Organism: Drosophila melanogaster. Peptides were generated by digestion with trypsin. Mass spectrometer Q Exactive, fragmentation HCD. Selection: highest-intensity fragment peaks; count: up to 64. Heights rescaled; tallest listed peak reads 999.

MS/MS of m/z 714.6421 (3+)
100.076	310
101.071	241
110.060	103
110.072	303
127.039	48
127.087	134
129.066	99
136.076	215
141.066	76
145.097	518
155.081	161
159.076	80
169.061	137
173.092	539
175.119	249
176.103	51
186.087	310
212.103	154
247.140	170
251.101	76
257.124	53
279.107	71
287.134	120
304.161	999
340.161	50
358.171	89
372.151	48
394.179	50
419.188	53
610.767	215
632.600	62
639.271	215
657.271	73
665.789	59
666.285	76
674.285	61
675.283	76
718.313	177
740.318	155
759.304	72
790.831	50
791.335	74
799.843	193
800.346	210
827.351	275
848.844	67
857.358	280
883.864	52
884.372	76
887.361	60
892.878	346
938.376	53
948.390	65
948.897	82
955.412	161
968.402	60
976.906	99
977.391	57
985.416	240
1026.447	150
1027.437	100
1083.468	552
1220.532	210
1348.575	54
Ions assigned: {"101.071": "imm. Q", "110.072": "imm. H", "129.066": "int. GA", "136.076": "imm. Y", "141.066": "int. TG-H2O", "145.097": "a2", "155.081": "b2-H2O", "159.076": "int. TG", "173.092": "b2", "175.119": "y1", "186.087": "int. GQ", "212.103": "b3-H2O", "251.101": "int. YS", "257.124": "int. GQA", "287.134": "y2-NH3", "304.161": "y2", "340.161": "b4-H2O", "358.171": "b4", "372.151": "int. GQAD", "394.179": "int. QHGA", "419.188": "y3", "610.767": "y11^2", "639.271": "y5", "665.789": "y12-H2O^2", "666.285": "y12-NH3^2", "718.313": "y13^2", "740.318": "y6", "790.831": "y14-H2O^2", "791.335": "y14-NH3^2", "799.843": "y14^2", "800.346": "y14^2 iso1", "827.351": "y7", "848.844": "y15-NH3^2", "857.358": "y15^2", "883.864": "y16-H2O^2", "884.372": "y16-H2O^2 iso1", "892.878": "y16^2", "938.376": "y8-NH3", "948.390": "y17-NH3^2", "948.897": "y17-NH3^2 iso1", "955.412": "y8", "976.906": "y18-NH3^2", "985.416": "y18^2", "1026.447": "y9", "1083.468": "y10", "1220.532": "y11", "1348.575": "y12"}
Putative peptide: ATGQADYSQHGAQSTGYDER
Confidence: very strong, 99%
Other contenders: none in contention
Modifications: none | Elemental formula: C87H128N28O36 | Share of listed intensity explained: 84% | Precursor neutral mass: 2140.904 Da | Order taken from the database: A1-T2, G3-Q4, G16-Y17